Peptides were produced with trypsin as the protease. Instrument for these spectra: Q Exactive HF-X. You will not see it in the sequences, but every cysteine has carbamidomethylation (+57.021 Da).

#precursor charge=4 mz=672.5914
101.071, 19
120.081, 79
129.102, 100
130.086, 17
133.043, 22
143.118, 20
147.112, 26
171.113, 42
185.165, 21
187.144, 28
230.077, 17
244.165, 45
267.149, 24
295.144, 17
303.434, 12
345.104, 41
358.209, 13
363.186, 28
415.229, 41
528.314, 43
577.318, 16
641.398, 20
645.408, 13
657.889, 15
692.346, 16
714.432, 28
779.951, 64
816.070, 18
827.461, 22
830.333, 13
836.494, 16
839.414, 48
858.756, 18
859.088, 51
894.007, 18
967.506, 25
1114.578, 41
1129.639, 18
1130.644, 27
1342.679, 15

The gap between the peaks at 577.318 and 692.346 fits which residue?
The residue matching the gap of 115.028 is aspartate (D), residue mass 115.027.

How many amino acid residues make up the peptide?
Number of residues: 23.

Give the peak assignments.
y1 +K (147.112), y3 +SE (363.186), y5 +TI (577.318), y6 +D (692.346), y7 +F (839.414), y8 +K (967.506), y9 +F (1114.578), y11 +EV (1342.679), y20+++ (816.070), y22+++ +GA (858.756), b2 +LG (171.113), y1-H2O (129.102), y1-NH3 (130.086), a2 (143.118), imm. Q (101.071), imm. F (120.081), imm. C(cam) (133.043), y22+++ isotope (859.088)

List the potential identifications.
LGACDNTLKQLMEVFKFDTISEK
Match probability: 99%
Competing matches: -